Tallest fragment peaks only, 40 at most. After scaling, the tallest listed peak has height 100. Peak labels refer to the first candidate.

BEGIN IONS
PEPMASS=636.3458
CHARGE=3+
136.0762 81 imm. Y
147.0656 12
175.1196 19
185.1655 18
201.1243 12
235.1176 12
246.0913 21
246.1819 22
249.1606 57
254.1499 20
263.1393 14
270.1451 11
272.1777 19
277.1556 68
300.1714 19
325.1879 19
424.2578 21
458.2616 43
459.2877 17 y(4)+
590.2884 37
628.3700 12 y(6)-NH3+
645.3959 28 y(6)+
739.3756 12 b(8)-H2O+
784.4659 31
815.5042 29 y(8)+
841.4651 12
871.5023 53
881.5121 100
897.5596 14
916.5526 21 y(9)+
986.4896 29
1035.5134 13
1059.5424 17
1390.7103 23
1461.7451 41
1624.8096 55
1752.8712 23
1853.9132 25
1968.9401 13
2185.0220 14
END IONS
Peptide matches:
- NSNAAVVTAYTGLSVAQLK - possible, 60%

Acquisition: The sample was obtained from Streptomyces rimosus subsp. rimosus. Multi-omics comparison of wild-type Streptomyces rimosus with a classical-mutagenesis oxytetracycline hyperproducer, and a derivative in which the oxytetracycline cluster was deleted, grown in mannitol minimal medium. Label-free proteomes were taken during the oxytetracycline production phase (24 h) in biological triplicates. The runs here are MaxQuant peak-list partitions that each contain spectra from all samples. Sample details: material: cells. Digestion enzyme: trypsin. Instrument of acquisition: Q Exactive HF. Fragment peaks have been charge-reduced to 1+ wherever their charge could be determined.